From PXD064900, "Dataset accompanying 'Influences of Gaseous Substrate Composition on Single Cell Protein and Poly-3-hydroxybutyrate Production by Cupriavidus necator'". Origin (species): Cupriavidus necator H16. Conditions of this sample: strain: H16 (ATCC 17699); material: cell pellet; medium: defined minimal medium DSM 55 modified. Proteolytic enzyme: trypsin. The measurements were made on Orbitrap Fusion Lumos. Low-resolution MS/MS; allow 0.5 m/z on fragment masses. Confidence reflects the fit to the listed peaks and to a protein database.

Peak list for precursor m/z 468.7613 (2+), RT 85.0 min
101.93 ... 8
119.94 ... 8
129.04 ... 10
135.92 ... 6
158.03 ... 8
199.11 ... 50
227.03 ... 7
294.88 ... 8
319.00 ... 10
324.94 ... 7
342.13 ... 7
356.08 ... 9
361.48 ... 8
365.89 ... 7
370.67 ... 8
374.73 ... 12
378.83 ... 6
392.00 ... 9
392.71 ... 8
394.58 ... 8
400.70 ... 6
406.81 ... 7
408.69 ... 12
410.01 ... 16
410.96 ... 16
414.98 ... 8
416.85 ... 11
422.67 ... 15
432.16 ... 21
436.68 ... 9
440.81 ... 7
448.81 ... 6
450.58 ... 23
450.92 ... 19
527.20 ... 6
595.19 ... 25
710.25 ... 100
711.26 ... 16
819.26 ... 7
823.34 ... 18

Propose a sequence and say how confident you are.
LLDYLSGR
Probability: 0.99
Not ruled out: none close

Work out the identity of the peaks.
y3 at 319.00, y4 at 432.16, y5 at 595.19, y6 at 710.25, y6^2 at 356.08, y7 at 823.34, b2 at 227.03, b3 at 342.13, y1-17 at 158.03, a2 at 199.11, Imm-Y at 135.92, y6 isotope at 711.26